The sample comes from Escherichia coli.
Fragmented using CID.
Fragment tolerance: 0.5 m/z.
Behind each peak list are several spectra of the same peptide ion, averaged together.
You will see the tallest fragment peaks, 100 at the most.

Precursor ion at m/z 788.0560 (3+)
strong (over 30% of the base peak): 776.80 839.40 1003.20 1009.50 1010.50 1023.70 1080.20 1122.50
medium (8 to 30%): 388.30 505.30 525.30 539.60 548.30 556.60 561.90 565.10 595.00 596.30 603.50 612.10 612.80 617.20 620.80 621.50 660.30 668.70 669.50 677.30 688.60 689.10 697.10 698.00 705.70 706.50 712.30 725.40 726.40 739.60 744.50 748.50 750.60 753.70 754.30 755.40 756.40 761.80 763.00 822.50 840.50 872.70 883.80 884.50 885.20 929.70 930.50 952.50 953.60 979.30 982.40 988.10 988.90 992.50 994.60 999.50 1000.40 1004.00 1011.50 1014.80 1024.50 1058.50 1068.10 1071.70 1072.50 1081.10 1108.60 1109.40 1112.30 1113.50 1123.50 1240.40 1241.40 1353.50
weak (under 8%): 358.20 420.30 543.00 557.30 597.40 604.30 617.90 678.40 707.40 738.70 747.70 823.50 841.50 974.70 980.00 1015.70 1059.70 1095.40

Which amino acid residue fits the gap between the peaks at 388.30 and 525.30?
The match is histidine (H): gap 137.00, residue mass 137.06.

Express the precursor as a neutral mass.
First m/z − 1.00728, then × 3: 2361.146 Da.

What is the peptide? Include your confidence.
1) NNEFNHENLQLGINEAHALGK, probability 0.99

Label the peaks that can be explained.
388.30 (y4), 525.30 (y5), 596.30 (y6), 725.40 (y7), 839.40 (y8), 420.30 (y8++), 952.50 (y9), 1009.50 (y10), 1122.50 (y11), 561.90 (y11++), 872.70 (y16++), 929.70 (y17++), 1003.20 (y18++), 358.20 (b3), 1240.40 (b10), 620.80 (b10++), 1353.50 (b11), 677.30 (b11++), 705.70 (b12++), 883.80 (b15++), 988.10 (b17++), 1023.70 (b18++), 1080.20 (b19++), 1108.60 (b20++), 1095.40 (b9-NH3), 505.30 (y10++ or b4), 739.60 (y14++ or b20+++), 597.40 (y6 isotope), 726.40 (y7 isotope), 840.50 (y8 isotope), 953.60 (y9 isotope), 1010.50 (y10 isotope), 1123.50 (y11 isotope), 1241.40 (b10 isotope)